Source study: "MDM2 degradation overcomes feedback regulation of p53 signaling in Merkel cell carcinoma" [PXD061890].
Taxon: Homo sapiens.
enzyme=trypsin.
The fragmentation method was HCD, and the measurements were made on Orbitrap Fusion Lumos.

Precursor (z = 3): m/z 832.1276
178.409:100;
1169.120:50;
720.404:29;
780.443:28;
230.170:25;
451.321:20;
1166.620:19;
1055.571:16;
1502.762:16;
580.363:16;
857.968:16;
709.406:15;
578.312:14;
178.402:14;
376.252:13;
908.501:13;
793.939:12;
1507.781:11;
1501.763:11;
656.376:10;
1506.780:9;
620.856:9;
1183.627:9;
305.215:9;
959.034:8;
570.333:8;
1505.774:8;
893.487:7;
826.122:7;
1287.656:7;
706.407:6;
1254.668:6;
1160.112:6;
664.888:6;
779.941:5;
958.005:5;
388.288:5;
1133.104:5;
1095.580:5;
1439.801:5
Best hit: (tmtpro)-ASDK(tmtpro)ETAQFQAEEK(tmtpro) [very high]
Modified residues: a TMTpro tag on the N-terminus, a TMTpro tag on K4 and a TMTpro tag on K14
Chemical formula: C90[13C]21H179N21[15N]6O36
Precursor mass error: +3.1 ppm
Intensity explained: 47%
Backbone bonds with an ion: 11 of 13
Taxon: Homo sapiens
Precursor neutral mass: 2493.361 Da
Stretches of unproven order: S2-D3, K4-E5
Peak annotations: 451.321 is y1, 580.363 is y2, 709.406 is y3, 780.443 is y4, 908.501 is y5, 1055.571 is y6, 1183.627 is y7, 1254.668 is y8, 959.034 is y11++, 376.252 is b1, 578.312 is b3, 570.333 is b5++, 620.856 is b6++, 656.376 is b7++, 1439.801 is b8, 720.404 is b8++, 793.939 is b9++, 857.968 is b10++, 893.487 is b11++, 958.005 is b12++, 826.122 is p-H2O+++, 305.215 is intact tag